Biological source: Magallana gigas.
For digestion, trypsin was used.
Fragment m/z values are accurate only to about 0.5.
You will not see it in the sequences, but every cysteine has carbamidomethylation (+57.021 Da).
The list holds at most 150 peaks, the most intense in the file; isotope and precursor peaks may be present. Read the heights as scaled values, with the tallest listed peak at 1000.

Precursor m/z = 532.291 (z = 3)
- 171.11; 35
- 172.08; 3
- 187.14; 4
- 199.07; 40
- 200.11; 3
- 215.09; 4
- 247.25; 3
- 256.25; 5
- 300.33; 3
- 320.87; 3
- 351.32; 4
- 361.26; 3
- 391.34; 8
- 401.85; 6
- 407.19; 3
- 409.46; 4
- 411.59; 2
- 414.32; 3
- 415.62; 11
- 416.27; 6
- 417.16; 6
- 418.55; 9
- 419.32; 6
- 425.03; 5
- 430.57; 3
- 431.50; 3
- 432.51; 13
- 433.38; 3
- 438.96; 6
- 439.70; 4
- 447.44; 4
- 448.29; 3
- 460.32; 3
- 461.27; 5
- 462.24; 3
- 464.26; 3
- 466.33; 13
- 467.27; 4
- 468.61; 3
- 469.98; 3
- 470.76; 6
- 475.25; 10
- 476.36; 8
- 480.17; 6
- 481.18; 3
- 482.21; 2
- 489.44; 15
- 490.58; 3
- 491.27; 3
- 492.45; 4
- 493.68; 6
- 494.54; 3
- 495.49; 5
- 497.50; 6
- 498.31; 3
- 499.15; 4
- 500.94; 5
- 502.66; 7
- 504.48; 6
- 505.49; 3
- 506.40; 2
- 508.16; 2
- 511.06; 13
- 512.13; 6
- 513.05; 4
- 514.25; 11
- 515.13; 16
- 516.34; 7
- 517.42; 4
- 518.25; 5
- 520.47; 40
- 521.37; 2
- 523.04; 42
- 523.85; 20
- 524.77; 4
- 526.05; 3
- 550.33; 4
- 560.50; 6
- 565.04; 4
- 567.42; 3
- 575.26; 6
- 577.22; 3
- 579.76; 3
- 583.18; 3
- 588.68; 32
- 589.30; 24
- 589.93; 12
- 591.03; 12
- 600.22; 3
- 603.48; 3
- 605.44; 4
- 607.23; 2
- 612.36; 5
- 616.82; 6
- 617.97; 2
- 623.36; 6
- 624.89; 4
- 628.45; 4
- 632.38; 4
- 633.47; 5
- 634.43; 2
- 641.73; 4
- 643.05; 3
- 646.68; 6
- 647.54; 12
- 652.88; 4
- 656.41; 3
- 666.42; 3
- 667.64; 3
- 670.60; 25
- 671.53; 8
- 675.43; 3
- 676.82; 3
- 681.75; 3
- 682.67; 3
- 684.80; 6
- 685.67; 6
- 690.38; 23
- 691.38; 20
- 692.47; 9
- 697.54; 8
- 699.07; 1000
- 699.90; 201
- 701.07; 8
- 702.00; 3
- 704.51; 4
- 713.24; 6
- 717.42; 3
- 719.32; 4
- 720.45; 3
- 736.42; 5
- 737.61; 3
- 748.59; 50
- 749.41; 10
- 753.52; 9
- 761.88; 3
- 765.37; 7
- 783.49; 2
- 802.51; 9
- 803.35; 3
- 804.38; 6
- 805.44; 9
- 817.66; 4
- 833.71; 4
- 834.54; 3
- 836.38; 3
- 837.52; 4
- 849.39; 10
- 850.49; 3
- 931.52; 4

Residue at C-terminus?
Lysine (K)

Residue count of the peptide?
Residue count: 15.

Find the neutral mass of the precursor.
The value is 1593.851 Da, the product of (m/z − 1.00728) and 3.

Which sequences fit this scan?
VVGYGVVRPSDVGYK (prob. 99%)

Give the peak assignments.
171.11 (a2), 199.07 (b2), 588.68 (y11++), 670.60 (y12++), 699.07 (y13++), 748.59 (y14++)

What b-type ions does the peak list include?
b2.

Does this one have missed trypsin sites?
Missed cleavages: none.

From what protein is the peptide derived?
N-acetyltransferase domain-containing protein (CGI_10020653, K1QZL6), residues 324 to 338 (not unique: other genes encoding it, 6).